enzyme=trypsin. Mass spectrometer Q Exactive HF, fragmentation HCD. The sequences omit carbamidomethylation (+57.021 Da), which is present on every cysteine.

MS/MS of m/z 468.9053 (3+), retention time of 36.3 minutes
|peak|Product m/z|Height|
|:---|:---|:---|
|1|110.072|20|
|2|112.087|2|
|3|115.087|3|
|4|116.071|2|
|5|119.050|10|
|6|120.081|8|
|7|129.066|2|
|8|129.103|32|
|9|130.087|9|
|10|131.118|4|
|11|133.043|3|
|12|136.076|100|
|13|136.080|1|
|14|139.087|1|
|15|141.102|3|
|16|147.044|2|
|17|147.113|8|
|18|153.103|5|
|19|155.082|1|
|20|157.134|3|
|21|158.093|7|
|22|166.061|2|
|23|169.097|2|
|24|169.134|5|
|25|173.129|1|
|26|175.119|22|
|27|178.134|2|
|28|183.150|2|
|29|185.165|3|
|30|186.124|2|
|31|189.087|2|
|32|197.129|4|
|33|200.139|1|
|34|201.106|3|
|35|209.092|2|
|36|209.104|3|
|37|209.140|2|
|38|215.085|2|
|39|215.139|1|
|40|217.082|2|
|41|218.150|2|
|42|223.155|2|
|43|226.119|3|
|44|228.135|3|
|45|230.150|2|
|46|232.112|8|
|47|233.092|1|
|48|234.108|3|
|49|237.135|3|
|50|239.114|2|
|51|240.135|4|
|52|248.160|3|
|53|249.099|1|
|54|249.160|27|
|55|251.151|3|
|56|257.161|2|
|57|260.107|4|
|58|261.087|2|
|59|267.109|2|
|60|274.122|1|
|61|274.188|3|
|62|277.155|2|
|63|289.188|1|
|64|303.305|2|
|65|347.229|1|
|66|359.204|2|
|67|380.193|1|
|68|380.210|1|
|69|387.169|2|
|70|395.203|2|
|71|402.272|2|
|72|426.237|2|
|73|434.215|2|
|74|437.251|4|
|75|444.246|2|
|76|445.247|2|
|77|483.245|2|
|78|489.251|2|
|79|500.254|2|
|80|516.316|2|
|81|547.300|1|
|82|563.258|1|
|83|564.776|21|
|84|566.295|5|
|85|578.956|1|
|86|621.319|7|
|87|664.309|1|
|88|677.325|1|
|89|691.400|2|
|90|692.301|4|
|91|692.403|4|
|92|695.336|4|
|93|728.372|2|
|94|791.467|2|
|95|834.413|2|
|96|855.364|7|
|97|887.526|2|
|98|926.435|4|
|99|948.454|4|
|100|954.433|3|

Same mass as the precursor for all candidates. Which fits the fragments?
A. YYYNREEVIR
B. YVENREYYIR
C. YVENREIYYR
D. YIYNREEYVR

Which one? D, YIYNREEYVR. Matched ions (b and y): 3 for A, 3 for B, 2 for C and 9 for D.

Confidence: confident
Interpreted peaks:
y1: 175.12
y2: 274.19
y3: 437.25
y4: 566.30
y5: 695.34
y7^2: 483.25
y8^2: 564.78
y9^2: 621.32
b2: 277.16
y1-17: 158.09
y2-17: 257.16
y5-18: 677.33
y6-17: 834.41
y7-17: 948.45
a2: 249.16
internal-YNR: 434.22
internal-IYNR: 547.30
internal-YNRE: 563.26
imm R-17: 112.09
imm Y: 136.08